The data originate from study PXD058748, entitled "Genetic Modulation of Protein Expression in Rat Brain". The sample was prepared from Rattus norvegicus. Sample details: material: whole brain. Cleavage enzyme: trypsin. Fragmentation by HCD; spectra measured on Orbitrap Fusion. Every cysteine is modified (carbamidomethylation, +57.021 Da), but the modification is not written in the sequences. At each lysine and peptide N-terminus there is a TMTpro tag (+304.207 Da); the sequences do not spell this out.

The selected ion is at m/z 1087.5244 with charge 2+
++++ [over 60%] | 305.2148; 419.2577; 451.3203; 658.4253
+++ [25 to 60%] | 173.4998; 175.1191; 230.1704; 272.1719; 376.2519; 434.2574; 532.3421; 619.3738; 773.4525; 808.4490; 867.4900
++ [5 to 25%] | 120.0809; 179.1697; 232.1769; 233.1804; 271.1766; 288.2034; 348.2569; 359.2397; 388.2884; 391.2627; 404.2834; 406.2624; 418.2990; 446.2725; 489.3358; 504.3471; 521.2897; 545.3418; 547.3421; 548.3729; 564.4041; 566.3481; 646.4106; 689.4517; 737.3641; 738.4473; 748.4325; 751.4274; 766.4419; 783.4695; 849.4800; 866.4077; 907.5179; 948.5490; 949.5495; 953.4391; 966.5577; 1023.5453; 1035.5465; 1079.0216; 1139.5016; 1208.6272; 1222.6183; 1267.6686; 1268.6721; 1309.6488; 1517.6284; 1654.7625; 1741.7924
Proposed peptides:
  ESSEESGEFDDLVSALR: 0.99
Bonds covered: 13 of 16; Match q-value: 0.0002; Protein's organism: Rattus norvegicus; Measured neutral mass: 2173.034 Da; Order not fixed by the main ion series: S3-E4, G7-E8, F9-D10
Fragment matches: 175.1191 = y1, 288.2034 = y2, 359.2397 = y3, 446.2725 = y4, 545.3418 = y5, 658.4253 = y6, 773.4525 = y7, 1035.5465 = y9, 434.2574 = b1, 521.2897 = b2, 737.3641 = b4, 866.4077 = b5, 953.4391 = b6, 1139.5016 = b8, 271.1766 = y2-NH3, 406.2624 = a1, 1079.0216 = p-NH3++, 120.0809 = F immonium, 305.2148 = cleaved tag
Another precursor seems to contribute: NISFTVWDVGGQDK [z=2] - 451.3203 = y1, 532.3421 = b2, 566.3481 = y2, 619.3738 = b3, 751.4274 = y4, 766.4419 = b4, 808.4490 = y5, 867.4900 = b5, 907.5179 = y6, 966.5577 = b6, 1208.6272 = y8, 1267.6686 = b8